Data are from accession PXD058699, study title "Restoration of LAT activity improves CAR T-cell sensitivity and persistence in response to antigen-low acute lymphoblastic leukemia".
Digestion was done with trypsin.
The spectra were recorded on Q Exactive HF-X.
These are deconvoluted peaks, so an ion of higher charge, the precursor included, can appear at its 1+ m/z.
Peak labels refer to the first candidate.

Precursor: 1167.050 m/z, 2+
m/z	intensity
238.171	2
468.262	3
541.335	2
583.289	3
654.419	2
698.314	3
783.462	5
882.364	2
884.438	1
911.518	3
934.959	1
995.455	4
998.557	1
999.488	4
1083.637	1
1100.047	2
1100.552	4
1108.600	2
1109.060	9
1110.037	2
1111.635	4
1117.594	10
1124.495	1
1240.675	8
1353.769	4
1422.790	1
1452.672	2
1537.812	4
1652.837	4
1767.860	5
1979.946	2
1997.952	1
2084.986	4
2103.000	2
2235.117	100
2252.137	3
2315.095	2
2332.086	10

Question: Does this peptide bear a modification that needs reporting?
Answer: Yes. Reportable: a heavy SILAC label on R1, phosphorylation on S13 and a SILAC label on K20.

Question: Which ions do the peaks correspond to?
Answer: y2 +SK[+4.0251] at 238.17, y4 +TE at 468.26, y5 +D at 583.29, y6 +D at 698.31, b4 at 541.34, b5 +L at 654.42, b6 +E at 783.46, b8 +GA at 911.52, b9 +S at 998.56, b10 +L at 1111.64, b11 +E at 1240.68, b12 +L at 1353.77, y8-98 at 882.36, y9-98 at 995.46, y10-98 at 1124.50, y14-98 at 1452.67, b13-98 at 1422.79, b14-98 at 1537.81, b15-98 at 1652.84, b16-98 at 1767.86, b16-98^2 at 884.44, b17-98^2 at 934.96, b18-98 at 1997.95, b18-98^2 at 999.49, b19-98 at 2084.99, a10 at 1083.64

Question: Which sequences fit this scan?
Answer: R[+6.0201]QLHLEGASLELS[+79.9663]DDDTESK[+4.0251] (prob. 0.99)

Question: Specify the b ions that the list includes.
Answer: b4, b5, b6, b8, b9, b10, b11 and b12.